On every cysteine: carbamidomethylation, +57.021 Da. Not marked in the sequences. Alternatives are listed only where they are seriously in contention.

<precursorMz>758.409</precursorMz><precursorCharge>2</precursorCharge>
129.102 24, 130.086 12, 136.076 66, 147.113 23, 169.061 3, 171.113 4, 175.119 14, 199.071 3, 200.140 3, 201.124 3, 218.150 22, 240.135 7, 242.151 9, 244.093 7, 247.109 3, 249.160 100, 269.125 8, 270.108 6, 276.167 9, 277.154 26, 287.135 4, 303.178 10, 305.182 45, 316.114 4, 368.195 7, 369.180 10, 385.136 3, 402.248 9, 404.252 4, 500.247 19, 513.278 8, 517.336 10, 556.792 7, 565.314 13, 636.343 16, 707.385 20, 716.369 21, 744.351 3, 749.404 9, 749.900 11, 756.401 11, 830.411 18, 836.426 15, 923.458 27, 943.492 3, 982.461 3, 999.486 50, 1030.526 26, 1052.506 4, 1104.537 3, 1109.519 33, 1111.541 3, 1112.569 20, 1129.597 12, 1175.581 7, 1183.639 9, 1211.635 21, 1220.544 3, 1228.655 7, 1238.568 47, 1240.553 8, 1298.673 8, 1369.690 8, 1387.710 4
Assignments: y1+ +K at 147.113, y2+ +A at 218.150, y3+ +S at 305.182, y4+ +V at 404.252, y5+ +L at 517.336, b4+ at 513.278, b7+ +GSV at 756.401, b9+ +QD at 999.486, b9++ at 500.247, b10+ +L at 1112.569, b10++ at 556.792, b11+ +V at 1211.635, b12+ +S at 1298.673, y1-H2O+ at 129.102, y1-NH3+ at 130.086, y2-H2O+ at 200.140, y2-NH3+ at 201.124, b9-NH3+ at 982.461, a11+ at 1183.639, prec-H2O++ at 749.404, prec-NH3++ at 749.900
Best candidate: RVQEGSVQDLVSAK
Probability correct: 99%
Backbone bonds with an ion: 7 of 13 | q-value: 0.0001 | Protein match: PilH (pilH, O30385) | Residues: 226-239 | Observed mass: 1514.803 Da | Order taken from the database: R1-E4, G5-V7, Q8-D9
Apparently also in the isolation window: YIEGESEAAYVQR, 2+, precursor 757.86. Ions: y1+ at 175.119, b2+ at 277.154, y2+ at 303.178, y3+ at 402.248, y5+ at 636.343, y6+ at 707.385, y7+ at 836.426, y8+ at 923.458, y9+ at 1052.506, y10+ at 1109.519, y11+ at 1238.568

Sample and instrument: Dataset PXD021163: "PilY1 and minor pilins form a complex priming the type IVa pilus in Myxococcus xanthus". Taxonomy: Myxococcus xanthus DK 1622. Sample conditions: strain: DK1622 derivative. Proteolytic enzyme: trypsin. Instrument of acquisition: Q Exactive.